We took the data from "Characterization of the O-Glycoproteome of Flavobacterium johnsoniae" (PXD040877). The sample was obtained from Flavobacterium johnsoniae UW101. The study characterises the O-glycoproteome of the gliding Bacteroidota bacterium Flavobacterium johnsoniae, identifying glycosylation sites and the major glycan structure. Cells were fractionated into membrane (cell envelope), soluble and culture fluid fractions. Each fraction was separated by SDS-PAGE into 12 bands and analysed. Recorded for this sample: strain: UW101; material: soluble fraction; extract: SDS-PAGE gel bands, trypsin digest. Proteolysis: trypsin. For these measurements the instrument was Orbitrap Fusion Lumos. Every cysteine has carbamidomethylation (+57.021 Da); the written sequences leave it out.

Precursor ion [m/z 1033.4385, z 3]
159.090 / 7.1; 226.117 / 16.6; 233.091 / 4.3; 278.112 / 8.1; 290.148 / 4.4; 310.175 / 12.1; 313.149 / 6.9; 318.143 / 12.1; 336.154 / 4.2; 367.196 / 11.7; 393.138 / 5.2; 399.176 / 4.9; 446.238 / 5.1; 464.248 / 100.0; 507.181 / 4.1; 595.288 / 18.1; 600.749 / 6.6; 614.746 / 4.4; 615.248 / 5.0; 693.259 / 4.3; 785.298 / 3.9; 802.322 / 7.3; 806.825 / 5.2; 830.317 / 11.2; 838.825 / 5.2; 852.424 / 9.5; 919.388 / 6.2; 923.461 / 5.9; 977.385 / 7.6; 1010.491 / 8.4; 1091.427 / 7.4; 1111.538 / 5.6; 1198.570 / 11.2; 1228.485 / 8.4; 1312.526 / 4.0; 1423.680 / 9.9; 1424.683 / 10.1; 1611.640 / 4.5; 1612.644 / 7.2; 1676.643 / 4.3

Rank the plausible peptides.
YNDNWHFNHM(ox)WNPQSTSAGSIMPGYK
Confidence: near certain, 99%

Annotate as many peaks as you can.
310.175  y2
367.196  y3
464.248  y4
595.288  y5
852.424  y8
923.461  y9
1010.491  y10
1111.538  y11
1198.570  y12
1423.680  y14
278.112  b2
393.138  b3
507.181  b4
693.259  b5
830.317  b6
977.385  b7
1091.427  b8
1228.485  b9
614.746  b9^2+
446.238  y4-H2O
1611.640  b12-CH4SO
802.322  a6
226.117  internal PQ
313.149  internal PQS
318.143  internal PGY
399.176  internal HFN
159.090  imm(W)
615.248  b9^2+ isotope
1424.683  y14 isotope
1612.644  b12-CH4SO isotope